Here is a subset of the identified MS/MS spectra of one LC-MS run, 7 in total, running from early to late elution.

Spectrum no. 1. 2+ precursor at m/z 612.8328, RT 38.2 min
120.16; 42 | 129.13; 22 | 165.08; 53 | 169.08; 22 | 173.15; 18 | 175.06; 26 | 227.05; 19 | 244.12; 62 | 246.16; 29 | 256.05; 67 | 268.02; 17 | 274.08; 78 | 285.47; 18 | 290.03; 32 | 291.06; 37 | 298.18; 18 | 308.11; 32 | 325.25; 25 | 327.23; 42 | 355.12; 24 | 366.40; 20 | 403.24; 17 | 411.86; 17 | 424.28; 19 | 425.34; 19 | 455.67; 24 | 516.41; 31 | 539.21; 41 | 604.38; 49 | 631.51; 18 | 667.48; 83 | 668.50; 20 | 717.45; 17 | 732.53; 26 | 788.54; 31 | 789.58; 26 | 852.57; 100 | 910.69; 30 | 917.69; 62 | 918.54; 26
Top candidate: DGTVGQPVAGVPK
Confidence: very strong, 99%
Marked peaks:
  244.12 y2
  667.48 y7
  852.57 y9
  173.15 b2
  274.08 b3
  129.13 y1-H2O
  325.25 y3-H2O
  256.05 b3-H2O
  355.12 b4-H2O
  246.16 a3
  668.50 y7 iso1

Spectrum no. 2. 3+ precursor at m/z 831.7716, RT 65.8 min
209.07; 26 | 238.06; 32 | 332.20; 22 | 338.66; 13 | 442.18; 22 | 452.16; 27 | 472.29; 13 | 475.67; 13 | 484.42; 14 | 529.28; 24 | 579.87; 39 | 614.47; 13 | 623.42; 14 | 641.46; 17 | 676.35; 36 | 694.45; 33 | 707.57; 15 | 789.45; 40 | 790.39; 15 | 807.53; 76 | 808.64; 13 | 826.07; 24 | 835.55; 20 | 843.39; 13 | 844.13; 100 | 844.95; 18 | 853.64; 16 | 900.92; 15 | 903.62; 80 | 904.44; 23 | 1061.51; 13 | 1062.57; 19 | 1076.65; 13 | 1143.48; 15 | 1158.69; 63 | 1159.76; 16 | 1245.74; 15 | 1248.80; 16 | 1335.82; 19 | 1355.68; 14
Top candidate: HADIGISLPGTGESPSAPVFIDGKK
Confidence: very strong, 99%
Marked peaks:
  332.20 y3
  707.57 y6
  903.62 y8
  1061.51 y10
  1158.69 y11
  579.87 y11^2
  1245.74 y12
  623.42 y12^2
  844.13 y17^2
  900.92 y18^2
  1143.48 y23^2
  209.07 b2
  694.45 b7
  807.53 b8
  1062.57 b11
  1248.80 b13
  1335.82 b14
  614.47 y12-H2O^2
  1076.65 y22-H2O^2
  676.35 b7-H2O
  789.45 b8-H2O or y7-NH3
  826.07 precursor-H2O^3
  808.64 b8 iso1
  1159.76 y11 iso1

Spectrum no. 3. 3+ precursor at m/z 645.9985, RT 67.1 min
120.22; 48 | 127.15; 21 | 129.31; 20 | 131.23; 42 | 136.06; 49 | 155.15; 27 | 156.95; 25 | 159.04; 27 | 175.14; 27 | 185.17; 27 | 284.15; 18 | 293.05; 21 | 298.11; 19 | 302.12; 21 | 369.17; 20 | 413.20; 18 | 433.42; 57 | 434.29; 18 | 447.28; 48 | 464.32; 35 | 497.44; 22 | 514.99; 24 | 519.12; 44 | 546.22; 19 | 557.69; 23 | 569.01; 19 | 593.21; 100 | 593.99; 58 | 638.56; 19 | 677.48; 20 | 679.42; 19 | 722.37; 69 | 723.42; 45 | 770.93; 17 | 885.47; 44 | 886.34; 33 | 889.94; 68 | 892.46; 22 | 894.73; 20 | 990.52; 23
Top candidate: SAPSLKAPEGLYEEFAAR
Confidence: strong, 90%
Marked peaks:
  175.14 y1
  464.32 y4
  722.37 y6
  885.47 y7
  889.94 y16^2
  159.04 b2
  447.28 y4-NH3
  131.23 a2
  593.21 y5 or y10^2
  120.22 Imm-F
  136.06 Imm-Y

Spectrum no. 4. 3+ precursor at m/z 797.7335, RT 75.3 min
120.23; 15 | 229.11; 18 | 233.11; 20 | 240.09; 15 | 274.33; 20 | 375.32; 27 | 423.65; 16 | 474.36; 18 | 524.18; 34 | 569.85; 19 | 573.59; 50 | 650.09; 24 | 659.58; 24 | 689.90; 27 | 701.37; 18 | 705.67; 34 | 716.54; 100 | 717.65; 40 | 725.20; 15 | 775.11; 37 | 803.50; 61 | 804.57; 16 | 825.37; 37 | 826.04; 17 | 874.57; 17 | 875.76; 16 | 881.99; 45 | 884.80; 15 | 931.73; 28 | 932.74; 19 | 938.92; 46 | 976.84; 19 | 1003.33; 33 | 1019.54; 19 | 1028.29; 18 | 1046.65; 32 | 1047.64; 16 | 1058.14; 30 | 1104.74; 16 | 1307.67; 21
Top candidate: MASVQSELEAVEVSGASGGGAVTVR
Confidence: strong, 90%
Marked peaks:
  274.33 y2
  375.32 y3
  474.36 y4
  659.58 y7
  716.54 y8
  803.50 y9
  874.57 y10
  931.73 y11
  1046.65 b10
  573.59 b11^2
  717.65 y8 iso1
  804.57 y9 iso1
  932.74 y11 iso1
  1047.64 b10 iso1

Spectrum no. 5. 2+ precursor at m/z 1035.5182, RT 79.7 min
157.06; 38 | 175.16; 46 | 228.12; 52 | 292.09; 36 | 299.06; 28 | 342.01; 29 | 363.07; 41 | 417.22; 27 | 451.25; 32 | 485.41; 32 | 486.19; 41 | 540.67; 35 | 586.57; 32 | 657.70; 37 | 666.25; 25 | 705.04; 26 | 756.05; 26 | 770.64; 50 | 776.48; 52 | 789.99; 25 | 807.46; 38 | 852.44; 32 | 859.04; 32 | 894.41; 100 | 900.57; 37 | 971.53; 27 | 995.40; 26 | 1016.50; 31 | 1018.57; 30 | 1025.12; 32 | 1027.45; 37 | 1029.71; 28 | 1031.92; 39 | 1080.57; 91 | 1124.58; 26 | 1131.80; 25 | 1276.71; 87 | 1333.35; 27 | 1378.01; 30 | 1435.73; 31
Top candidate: VGAYASSGTPVWGGTIDYLR
Confidence: strong, 90%
Marked peaks:
  175.16 y1
  451.25 y3
  894.41 y8
  1080.57 y9
  1276.71 y11
  157.06 b2
  228.12 b3
  1027.45 precursor-NH3^2

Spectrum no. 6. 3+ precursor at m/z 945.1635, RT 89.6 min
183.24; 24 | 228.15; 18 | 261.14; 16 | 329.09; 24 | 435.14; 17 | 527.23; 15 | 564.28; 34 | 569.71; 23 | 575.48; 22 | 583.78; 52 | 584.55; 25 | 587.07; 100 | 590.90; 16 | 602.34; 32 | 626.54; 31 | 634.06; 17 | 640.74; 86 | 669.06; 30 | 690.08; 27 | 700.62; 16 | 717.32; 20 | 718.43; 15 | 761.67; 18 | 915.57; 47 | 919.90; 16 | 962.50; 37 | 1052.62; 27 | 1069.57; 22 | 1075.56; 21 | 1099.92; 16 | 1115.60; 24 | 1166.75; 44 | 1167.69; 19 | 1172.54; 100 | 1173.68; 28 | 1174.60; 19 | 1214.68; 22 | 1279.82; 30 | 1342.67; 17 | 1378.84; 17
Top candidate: IVSLC(cam)ATHAVGGLVIGLPLNMDGSEGPR
Confidence: strong, 90%
Marked peaks:
  329.09 y3
  602.34 y6
  717.32 y7
  962.50 y9
  1075.56 y10
  1172.54 y11
  587.07 y11^2
  1342.67 y13
  1052.62 b10
  1166.75 b12
  583.78 b12^2
  1279.82 b13
  640.74 b13^2
  1378.84 b14
  690.08 b14^2
  527.23 y5-H2O or b10^2
  1167.69 b12 iso1
  1173.68 y11 iso1

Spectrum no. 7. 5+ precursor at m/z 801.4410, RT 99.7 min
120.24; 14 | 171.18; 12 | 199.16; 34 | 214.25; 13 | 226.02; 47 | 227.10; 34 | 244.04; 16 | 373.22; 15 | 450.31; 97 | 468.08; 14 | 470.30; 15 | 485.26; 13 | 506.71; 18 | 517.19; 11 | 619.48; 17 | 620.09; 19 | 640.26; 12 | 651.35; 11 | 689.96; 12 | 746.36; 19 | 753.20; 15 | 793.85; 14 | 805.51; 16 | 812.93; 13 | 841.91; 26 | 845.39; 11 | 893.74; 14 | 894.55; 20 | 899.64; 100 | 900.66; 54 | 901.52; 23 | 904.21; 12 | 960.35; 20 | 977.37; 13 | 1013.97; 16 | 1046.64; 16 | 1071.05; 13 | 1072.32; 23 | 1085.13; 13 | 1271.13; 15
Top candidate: IIQDQLQVFVNFEEPRKEEAAPLAPQLPFNPALLK
Confidence: strong, 90%
Marked peaks:
  373.22 y3
  899.64 y8
  450.31 y8^2
  506.71 y9^2
  619.48 y11^2
  960.35 y18^2
  470.30 b4
  805.51 b20^3
  199.16 a2
  120.24 Imm-F
  900.66 y8 iso1

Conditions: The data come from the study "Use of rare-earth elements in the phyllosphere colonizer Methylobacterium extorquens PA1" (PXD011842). The sample is from Methylorubrum extorquens PA1. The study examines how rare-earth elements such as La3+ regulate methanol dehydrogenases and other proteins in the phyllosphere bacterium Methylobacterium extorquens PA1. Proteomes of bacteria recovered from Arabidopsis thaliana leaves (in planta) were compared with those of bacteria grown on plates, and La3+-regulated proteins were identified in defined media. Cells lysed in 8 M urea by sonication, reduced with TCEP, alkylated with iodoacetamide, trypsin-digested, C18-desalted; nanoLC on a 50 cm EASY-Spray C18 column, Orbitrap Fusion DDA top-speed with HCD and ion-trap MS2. Recorded for this sample: strain: PA1; material: bacterial cells. Digest: trypsin. MS2 spectra: HCD, acquired on Orbitrap Fusion. Low-resolution MS/MS; allow 0.5 m/z on fragment masses.